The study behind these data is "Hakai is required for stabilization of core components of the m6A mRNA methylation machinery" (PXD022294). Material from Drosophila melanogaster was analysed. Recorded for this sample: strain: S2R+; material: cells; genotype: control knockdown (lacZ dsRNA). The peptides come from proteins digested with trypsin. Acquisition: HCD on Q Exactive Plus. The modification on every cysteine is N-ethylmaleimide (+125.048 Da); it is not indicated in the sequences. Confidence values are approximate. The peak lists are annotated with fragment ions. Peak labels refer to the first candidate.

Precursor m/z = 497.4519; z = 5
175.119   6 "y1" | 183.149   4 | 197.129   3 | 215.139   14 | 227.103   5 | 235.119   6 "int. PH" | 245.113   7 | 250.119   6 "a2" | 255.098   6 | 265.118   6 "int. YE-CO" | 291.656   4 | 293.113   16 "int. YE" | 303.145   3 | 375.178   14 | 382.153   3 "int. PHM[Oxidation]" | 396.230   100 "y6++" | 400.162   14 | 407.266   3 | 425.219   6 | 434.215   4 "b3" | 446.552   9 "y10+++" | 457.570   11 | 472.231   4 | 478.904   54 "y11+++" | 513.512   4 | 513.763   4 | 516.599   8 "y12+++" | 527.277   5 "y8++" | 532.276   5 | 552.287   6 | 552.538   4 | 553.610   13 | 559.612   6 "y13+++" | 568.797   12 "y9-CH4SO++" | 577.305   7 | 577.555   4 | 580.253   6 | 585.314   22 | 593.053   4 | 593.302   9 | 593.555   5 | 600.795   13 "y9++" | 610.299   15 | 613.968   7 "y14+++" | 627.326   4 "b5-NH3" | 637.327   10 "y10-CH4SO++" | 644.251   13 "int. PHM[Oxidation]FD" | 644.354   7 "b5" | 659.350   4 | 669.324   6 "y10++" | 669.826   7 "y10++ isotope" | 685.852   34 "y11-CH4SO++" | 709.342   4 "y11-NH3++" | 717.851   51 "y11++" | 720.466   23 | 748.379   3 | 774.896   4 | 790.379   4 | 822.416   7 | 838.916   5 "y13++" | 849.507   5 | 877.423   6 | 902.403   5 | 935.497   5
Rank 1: NYRPLYEIPHM[Oxidation]FDAREFLR (very strong)
Mods: oxidation on M11 | Precursor mass error: +0.6 ppm | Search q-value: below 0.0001 | Protein's organism: Drosophila melanogaster | Order not shown by the fragments: N1-R3, P4-L5, F12-D13, A14-L18